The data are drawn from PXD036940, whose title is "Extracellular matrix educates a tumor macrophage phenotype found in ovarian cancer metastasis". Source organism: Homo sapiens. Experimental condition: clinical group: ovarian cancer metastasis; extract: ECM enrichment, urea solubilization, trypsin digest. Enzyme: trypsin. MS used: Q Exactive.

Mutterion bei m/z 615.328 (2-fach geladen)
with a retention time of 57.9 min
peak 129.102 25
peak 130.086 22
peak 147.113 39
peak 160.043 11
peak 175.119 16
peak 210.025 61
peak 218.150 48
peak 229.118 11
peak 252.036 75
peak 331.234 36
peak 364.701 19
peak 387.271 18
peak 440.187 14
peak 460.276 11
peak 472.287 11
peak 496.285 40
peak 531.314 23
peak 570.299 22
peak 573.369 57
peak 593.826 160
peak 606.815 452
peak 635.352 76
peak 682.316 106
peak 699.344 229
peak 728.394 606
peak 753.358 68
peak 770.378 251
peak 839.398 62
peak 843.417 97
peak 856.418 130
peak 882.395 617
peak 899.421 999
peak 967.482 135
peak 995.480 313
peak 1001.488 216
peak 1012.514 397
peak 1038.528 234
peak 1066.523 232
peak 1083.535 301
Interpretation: [Carbamyl]-RQELEAELAK [70%] or anything else [30%]
Observed mass: 1228.641 Da
Peak identities: [(129.102, "y1-H2O+"), (130.086, "y1-NH3+"), (147.113, "y1+"), (218.150, "y2+"), (331.234, "y3+"), (440.187, "b3-NH3+"), (460.276, "y4+"), (531.314, "y5+"), (570.299, "b4+"), (606.815, "parent-NH3++"), (682.316, "b5-NH3+"), (699.344, "b5+"), (753.358, "b6-NH3+"), (770.378, "b6+"), (882.395, "b7-NH3+"), (899.421, "b7+"), (995.480, "b8-NH3+"), (1012.514, "b8+"), (1066.523, "b9-NH3+"), (1083.535, "b9+")]